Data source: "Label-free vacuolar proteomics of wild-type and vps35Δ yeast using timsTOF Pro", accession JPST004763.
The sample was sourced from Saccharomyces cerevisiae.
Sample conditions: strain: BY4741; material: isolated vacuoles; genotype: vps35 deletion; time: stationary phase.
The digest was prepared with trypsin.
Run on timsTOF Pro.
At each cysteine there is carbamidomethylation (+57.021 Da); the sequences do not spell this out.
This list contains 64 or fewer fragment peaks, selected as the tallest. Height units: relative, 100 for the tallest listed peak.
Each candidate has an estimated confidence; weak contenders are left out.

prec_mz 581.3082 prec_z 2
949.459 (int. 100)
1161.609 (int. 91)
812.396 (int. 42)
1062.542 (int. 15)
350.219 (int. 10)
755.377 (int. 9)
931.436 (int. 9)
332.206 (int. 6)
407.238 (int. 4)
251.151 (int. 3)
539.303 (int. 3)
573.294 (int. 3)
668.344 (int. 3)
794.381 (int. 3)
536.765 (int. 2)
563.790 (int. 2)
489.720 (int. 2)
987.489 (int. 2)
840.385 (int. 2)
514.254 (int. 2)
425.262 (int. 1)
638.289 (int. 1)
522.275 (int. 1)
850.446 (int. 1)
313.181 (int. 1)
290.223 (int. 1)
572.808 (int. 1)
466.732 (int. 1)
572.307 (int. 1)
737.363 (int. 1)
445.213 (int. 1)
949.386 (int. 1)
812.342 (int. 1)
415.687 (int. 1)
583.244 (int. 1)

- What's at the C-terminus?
  Arginine, R.

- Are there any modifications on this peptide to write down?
  No, none to report.

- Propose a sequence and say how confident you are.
  VIHGSENLHR
Assignment confidence: 99%

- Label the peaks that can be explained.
  949.459 -> y8 | 1161.609 -> precursor | 812.396 -> y7 | 1062.542 -> y9 | 350.219 -> b3 | 755.377 -> y6 | 931.436 -> y8-H2O | 332.206 -> b3-H2O | 407.238 -> b4 | 251.151 -> internal IH | 539.303 -> y4 | 668.344 -> y5 | 794.381 -> y7-H2O | 987.489 -> b9 | 425.262 -> y3 | 522.275 -> y4-NH3 | 850.446 -> b8 | 572.808 -> precursor-H2O(2+) M+1 | 572.307 -> precursor-H2O(2+) | 737.363 -> b7

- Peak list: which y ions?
  y3, y4, y5, y6, y7, y8 and y9.

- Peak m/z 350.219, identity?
  At m/z 350.219 the ion is b3, which denotes the first 3 residues (VIH), charge 1+.

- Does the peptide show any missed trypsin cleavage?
  Zero.